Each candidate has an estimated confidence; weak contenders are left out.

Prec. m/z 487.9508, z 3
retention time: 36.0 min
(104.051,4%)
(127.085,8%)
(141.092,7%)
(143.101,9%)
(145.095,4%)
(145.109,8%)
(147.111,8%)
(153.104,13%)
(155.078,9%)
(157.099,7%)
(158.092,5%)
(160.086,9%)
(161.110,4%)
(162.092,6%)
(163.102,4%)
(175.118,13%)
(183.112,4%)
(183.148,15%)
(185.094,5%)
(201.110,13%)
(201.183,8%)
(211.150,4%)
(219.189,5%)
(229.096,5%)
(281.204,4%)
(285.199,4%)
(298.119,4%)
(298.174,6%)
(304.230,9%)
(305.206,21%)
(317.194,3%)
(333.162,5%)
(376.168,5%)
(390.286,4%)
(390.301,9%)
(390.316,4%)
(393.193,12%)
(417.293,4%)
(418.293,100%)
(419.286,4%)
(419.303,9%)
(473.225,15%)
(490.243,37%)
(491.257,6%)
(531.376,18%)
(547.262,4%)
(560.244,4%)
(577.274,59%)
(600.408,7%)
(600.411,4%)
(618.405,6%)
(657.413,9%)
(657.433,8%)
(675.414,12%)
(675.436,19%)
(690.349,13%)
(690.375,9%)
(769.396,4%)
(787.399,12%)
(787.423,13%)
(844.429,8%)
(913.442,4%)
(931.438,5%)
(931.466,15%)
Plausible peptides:
#1 (itraq8)-LISGPLSPMSR | firm, 99%
Molecular formula: C57[13C]7H112N17[15N]O18S | Calculated monoisotopic mass: 1460.8328 Da | Mass error: -1.5 ppm | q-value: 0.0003 | Source protein: Protein PRRC2A (Prrc2a, Q7TSC1) | Position in protein: 1211-1221 | Protein's organism: Mus musculus | Neutral mass: 1460.831 Da | Order not shown by the fragments: M9-S10
Identified fragments:
m/z 104.051: Imm-M
m/z 158.092: y1-NH3
m/z 175.118: y1
m/z 298.174: internal PLS
m/z 376.168: y3-NH3
m/z 390.301: a1
m/z 393.193: y3
m/z 418.293: b1
m/z 473.225: y4-NH3
m/z 490.243: y4
m/z 531.376: b2
m/z 560.244: y5-NH3
m/z 577.274: y5
m/z 600.408: b3-H2O
m/z 618.405: b3
m/z 657.433: b4-H2O
m/z 675.436: b4
m/z 690.349: y6
m/z 769.396: y7-H2O
m/z 787.423: y7
m/z 844.429: y8
m/z 913.442: y9-H2O
m/z 931.466: y9

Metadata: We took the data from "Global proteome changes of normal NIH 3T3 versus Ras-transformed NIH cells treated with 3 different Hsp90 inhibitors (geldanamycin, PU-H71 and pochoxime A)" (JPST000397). The biological material was derived from Mus musculus. Cell pellets after 24 h inhibitor or DMSO treatment; tryptic digestion, iTRAQ 8-plex labelling, peptide fractionation, LC-MS/MS on TripleTOF 5600, quantification with ProteinPilot. Conditions of this sample: material: cultured fibroblast cells; time: 24 h treatment; medium: DMEM with 10% fetal bovine serum; mixed in run: normal NIH-3T3 and Ras-transformed NIH-3T3 cells treated with vehicle (DMSO), geldanamycin, PU-H71 or pochoxime A. Cleaved with trypsin. Instrument of acquisition: TripleTOF 5600.